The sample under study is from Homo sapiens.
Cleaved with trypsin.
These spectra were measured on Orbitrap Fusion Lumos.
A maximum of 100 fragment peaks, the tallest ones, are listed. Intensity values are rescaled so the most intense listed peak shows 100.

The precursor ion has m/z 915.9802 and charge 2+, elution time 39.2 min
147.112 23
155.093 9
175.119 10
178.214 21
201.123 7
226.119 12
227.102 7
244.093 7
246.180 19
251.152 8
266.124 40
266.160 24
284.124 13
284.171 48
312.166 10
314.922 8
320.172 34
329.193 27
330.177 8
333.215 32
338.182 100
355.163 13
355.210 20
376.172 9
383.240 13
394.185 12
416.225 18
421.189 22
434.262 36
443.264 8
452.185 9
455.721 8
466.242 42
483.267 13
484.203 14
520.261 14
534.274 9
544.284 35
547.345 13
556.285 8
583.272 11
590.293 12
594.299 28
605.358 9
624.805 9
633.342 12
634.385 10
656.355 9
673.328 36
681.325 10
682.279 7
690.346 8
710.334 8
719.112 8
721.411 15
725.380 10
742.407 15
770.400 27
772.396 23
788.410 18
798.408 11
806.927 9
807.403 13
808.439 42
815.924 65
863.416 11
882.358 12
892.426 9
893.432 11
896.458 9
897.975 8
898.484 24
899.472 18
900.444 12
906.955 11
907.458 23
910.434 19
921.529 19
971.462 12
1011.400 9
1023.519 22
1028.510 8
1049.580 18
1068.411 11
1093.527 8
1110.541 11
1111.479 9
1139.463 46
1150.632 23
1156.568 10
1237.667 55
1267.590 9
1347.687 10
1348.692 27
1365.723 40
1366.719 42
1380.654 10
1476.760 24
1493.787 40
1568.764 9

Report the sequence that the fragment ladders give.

The precursor ion (m/z 915.9802, charge 2+) has a neutral mass of 1829.946 Da.

The y-ion series, read from the C-terminus, with a start of 19.018 (water plus a proton):
y1 147.112: +128.094 = K
y2 246.180: +99.068 = V
y3 333.215: +87.035 = S
y4 434.262: +101.047 = T
y5 547.345: +113.083 = L/I
y6 634.385: +87.040 = S
y7 721.411: +87.026 = S
y8 808.439: +87.028 = S
y9 921.529: +113.090 = L/I
y10 1049.580: +128.051 = Q
y11 1150.632: +101.052 = T
y12 1237.667: +87.035 = S
y13 1365.723: +128.056 = Q
y14 1493.787: +128.064 = Q
Step from the last y ion to MH+: 337.17 = a stretch that the mass alone does not identify

The b ladder begins at 1.007 (a proton) and is read from the N-terminus:
b2 201.123: +200.116 = a mass that would fit L/I + S, or T + V
b3 338.182: +137.059 = H
b4 466.242: +128.060 = Q
b5 594.299: +128.057 = Q
b6 681.325: +87.026 = S
b8 910.434: +229.109 = a mass that would fit Q + T
b9 1023.519: +113.085 = L/I
b10 1110.541: +87.022 = S

These steps get as far as <200.116>HQQSTQLSSSLTSVK, leaving the gaps open. Mass does not tell L from I, so L stands for either.

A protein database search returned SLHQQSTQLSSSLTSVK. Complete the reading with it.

200.116 Da is SL, whose residues add up to 200.116.
The whole peptide comes to 1829.948 Da, against 1829.946 measured.

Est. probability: 0.99
Peak labels: y1 147.112; b2 201.123; y2 246.180; int. LH 251.152; b3-H2O 320.172; y3 333.215; b3 338.182; int. HQQ 394.185; y4 434.262; b8++ 455.721; b4 466.242; y5 547.345; b11-H2O++ 590.293; b5 594.299; y6 634.385; b6 681.325; b13-H2O++ 690.346; y7 721.411; y15-H2O++ 806.927; y15-NH3++ 807.403; y8 808.439; y15++ 815.924; b8-H2O 892.426; prec-NH3++ 907.458; b8 910.434; y9 921.529; b9 1023.519; y10 1049.580; b10-NH3 1093.527; b10 1110.541; y11 1150.632; y12 1237.667; b12-NH3 1267.590; y13-H2O 1347.687; y13-NH3 1348.692; y13 1365.723; y13 isotope 1366.719; b13-NH3 1380.654; y14-NH3 1476.760; y14 1493.787; b15-NH3 1568.764
Looks chimeric with: GAHGETEAEEGAPEGAEVPQGGEETSGAQQVEGASPGR/4 at m/z 916.41, with y1 175.119; b3 266.124; y3 329.193; y4 416.225; y6 544.284; y7 673.328; b7 682.279; y8 772.396; b9 882.358; b10 1011.400; y10 1028.510; b12 1139.463; y12 1156.568